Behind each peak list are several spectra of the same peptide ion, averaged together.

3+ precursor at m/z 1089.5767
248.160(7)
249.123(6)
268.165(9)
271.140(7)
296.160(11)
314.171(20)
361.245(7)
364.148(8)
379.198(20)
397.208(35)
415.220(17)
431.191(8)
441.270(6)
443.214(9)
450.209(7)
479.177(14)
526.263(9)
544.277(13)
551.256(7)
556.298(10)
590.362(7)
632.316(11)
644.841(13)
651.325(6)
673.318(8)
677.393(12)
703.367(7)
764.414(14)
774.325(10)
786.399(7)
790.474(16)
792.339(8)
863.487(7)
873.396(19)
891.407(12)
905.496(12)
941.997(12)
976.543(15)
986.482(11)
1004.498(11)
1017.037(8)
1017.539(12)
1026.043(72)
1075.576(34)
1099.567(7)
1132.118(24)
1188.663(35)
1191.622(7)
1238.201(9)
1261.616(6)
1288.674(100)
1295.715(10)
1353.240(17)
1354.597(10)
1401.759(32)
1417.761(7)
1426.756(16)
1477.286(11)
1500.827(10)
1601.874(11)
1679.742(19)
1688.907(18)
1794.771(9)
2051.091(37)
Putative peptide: EALTFDDVLLVPAH[Carbamidomethyl]STVLPNTADLSTQLTK
ID confidence: 99%
Calculated mass: 3265.7082 Da
Taxon: Escherichia coli
Order taken from the database: E1-L3, F5-D7, P12-A13, N20-A22, L24-Q27, T29-K30
Peak assignments:
- y2, 248.160
- y3, 361.245
- y7, 790.474
- y8, 905.496
- y11, 1191.622
- y12, 1288.674
- y12^2, 644.841
- y13, 1401.759
- y14, 1500.827
- y15, 1601.874
- y16, 1688.907
- y17^2, 941.997
- y19, 2051.091
- y19^2, 1026.043
- y20^2, 1075.576
- y21^2, 1132.118
- y22^2, 1188.663
- y23^2, 1238.201
- y26^2, 1426.756
- y27^2, 1477.286
- b3, 314.171
- b4, 415.220
- b7, 792.339
- b8, 891.407
- b9, 1004.498
- y19-H2O^2, 1017.037
- y19-NH3^2, 1017.539
- y26-H2O^2, 1417.761
- b3-H2O, 296.160
- b4-H2O, 397.208
- b5-H2O, 544.277
- b7-H2O, 774.325
- b8-H2O, 873.396
- b9-H2O, 986.482
- b10-H2O, 1099.567
- int(TF), 249.123
- int(VPA), 268.165
- int(TFD), 364.148
- int(DVLL), 441.270
- int(DDVL), 443.214
- int(PAH[Carbamidomethyl]S), 450.209
- int(TFDD), 479.177
- int(PAH[Carbamidomethyl]ST), 551.256

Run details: Species sampled: Escherichia coli. Fragmentation was carried out by HCD.